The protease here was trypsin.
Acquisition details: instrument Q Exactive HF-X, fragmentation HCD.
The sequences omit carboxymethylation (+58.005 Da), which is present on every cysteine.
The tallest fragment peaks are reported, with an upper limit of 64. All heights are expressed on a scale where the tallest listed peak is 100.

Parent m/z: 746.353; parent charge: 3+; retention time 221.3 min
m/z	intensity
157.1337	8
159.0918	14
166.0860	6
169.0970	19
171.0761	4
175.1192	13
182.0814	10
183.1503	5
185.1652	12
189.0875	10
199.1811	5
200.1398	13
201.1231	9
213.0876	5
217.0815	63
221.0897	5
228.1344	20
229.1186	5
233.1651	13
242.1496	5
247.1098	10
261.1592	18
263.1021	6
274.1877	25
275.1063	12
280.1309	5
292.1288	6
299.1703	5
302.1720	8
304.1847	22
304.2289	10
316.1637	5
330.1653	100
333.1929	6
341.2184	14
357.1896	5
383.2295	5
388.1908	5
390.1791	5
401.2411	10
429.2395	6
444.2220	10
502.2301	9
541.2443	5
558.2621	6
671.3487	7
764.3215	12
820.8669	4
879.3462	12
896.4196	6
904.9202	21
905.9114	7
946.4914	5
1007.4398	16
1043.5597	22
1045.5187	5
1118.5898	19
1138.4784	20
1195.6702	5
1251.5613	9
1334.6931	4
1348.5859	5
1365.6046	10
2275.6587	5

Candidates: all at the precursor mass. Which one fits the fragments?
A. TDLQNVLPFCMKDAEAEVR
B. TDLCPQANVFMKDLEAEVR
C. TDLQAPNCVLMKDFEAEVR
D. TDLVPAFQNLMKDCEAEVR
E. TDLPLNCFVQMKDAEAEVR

Option D. In terms of matched b and y ions, the counts are 5 for A, 4 for B, 4 for C, 13 for D and 5 for E.

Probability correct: 90%
Labelled peaks: 169.10: internal PA, 175.12: y1, 189.09: a2, 200.14: internal NL-CO, 201.12: internal DL-CO, 217.08: b2, 228.13: internal NL, 229.12: internal DL, 274.19: y2, 302.17: a3, 316.16: internal PAF, 330.17: b3, 390.18: internal FQN, 401.24: a4, 429.24: b4, 444.22: internal PAFQ, 558.26: internal PAFQN, 671.35: b12-NH3 2+, 764.32: y6, 820.87: y13 2+, 879.35: y7, 896.42: y15-NH3 2+, 904.92: y15 2+, 1007.44: y8, 1138.48: y9, 1251.56: y10, 1348.59: y11-NH3, 1365.60: y11